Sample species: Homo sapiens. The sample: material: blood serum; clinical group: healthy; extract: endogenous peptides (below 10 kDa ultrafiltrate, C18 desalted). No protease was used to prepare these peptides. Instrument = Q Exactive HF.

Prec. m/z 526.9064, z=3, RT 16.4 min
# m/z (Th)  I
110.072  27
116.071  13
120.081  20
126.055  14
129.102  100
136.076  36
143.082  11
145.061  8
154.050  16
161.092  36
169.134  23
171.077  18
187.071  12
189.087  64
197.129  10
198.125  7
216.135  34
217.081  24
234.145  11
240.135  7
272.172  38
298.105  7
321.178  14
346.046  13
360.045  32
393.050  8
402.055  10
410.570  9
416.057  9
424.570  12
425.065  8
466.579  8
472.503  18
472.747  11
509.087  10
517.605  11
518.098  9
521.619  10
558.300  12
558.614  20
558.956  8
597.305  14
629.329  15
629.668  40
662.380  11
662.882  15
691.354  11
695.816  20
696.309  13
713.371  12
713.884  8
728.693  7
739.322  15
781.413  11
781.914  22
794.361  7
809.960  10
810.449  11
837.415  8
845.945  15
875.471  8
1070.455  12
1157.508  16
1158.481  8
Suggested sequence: TSYNRGDSTFESKS (strong)
Modified residues: none
Molecular formula: C65H99N19O27
Intensity explained: 25%
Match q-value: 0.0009
Protein match: Fibrinogen alpha chain (FGA, P02671)
Taxon: Homo sapiens
Measured neutral mass: 1577.697 Da
Order not fixed by the main ion series: T1-S2, Y3-E11, K13-S14
Peak annotations: 120.081 is imm(F) | 136.076 is imm(Y) | 161.092 is y(3)^2 | 171.077 is b(2)-H2O | 189.087 is b(2) | 216.135 is y(2)-H2O | 234.145 is y(2) | 321.178 is y(3) | 695.816 is y(12)^2 | 696.309 is y(12)^2+i